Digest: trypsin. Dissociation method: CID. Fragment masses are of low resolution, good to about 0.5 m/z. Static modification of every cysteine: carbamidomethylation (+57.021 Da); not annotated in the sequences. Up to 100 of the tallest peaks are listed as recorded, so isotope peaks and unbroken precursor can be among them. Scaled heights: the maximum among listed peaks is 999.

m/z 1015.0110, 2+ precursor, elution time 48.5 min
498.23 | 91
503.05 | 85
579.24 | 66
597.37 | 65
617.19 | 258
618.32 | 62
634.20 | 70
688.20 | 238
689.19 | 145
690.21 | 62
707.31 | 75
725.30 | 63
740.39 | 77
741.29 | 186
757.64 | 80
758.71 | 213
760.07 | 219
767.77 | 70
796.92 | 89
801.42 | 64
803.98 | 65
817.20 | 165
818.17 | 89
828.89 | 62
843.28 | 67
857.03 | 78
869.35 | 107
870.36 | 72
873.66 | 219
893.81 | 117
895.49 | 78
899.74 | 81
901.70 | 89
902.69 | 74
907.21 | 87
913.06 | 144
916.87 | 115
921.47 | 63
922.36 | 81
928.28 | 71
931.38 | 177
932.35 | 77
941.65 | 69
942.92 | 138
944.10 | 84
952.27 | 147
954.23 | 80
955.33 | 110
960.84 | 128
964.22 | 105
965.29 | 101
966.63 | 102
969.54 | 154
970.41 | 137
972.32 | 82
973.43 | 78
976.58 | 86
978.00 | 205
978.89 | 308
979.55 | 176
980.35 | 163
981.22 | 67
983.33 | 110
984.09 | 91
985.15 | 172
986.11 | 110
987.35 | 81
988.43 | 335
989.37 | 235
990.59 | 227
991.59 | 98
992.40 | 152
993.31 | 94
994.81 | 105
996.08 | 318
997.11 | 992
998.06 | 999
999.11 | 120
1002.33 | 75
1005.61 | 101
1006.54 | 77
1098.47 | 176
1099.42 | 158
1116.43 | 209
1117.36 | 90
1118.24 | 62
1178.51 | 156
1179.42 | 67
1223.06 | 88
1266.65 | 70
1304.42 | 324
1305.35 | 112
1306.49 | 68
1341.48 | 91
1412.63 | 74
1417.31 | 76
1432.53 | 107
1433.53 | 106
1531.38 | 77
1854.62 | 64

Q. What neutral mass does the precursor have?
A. Applying (m/z − 1.00728) × 2 yields 2028.007 Da.

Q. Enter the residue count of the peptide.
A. 19 amino acid residues.

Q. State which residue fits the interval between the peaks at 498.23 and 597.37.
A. The residue mass of valine (V) is 99.07, which matches the gap of 99.14.

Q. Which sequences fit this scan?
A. ILTAVVQGMNANEANNDVR, probability 99%

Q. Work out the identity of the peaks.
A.
* 498.23 = b5
* 503.05 = y4
* 579.24 = b6-H2O
* 597.37 = b6
* 617.19 = y5
* 618.32 = y5 iso1
* 688.20 = y6
* 707.31 = b7-H2O
* 725.30 = b7
* 817.20 = y7
* 818.17 = y7 iso1
* 895.49 = b9-H2O
* 931.38 = y8
* 932.35 = y8 iso1
* 1002.33 = y9
* 1098.47 = b11
* 1116.43 = y10
* 1117.36 = y10 iso1
* 1304.42 = y12
* 1305.35 = y12 iso1
* 1341.48 = b13
* 1412.63 = b14
* 1432.53 = y13
* 1433.53 = y13 iso1

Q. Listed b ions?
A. b5, b6, b7, b11, b13 and b14.

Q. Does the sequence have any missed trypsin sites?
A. The peptide contains none.

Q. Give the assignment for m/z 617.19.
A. The ion y5 accounts for m/z 617.19: the last 5 residues (NNDVR), charge 1+.

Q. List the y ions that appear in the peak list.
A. y4, y5, y6, y7, y8, y9, y10, y12 and y13.